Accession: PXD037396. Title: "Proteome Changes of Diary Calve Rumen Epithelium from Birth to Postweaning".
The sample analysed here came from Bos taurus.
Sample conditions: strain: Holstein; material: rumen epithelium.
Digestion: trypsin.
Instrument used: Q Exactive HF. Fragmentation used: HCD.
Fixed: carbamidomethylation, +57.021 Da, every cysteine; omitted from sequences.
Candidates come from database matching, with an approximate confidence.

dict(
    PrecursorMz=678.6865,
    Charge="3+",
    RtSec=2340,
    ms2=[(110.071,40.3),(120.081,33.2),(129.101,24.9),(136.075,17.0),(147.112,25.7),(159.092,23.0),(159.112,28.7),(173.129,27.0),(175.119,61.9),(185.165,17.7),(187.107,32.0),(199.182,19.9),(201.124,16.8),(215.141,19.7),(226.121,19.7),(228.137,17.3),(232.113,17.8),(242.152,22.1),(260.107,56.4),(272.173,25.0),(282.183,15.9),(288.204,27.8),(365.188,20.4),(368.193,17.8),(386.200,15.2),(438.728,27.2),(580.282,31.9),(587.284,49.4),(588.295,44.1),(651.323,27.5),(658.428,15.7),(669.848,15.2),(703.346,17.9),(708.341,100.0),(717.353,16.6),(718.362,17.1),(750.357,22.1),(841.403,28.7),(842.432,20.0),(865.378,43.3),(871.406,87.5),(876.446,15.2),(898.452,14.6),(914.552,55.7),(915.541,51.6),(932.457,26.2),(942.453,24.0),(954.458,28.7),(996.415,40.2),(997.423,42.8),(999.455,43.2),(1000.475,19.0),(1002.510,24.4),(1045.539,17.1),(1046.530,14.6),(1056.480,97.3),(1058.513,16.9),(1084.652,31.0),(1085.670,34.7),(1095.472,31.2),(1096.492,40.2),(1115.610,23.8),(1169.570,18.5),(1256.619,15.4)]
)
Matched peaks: 175.119 -> y1 +R | 288.204 -> y2 +L | 717.353 -> y7 | 932.457 -> y9 +SQ | 1045.539 -> y10 +L | 365.188 -> b7++ | 876.446 -> b8 +F | 438.728 -> b8++ | 386.200 -> y3-NH3 | 110.071 -> imm(H) | 120.081 -> imm(F)
Putative IDs:
- HQHVGAVFLLSQEAGGDLR [90%]
Chemical formula: C89H140N28O27
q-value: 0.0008
Precursor neutral mass: 2033.038 Da
Order not fixed by the main ion series: H1-V7, S11-Q12, E13-D17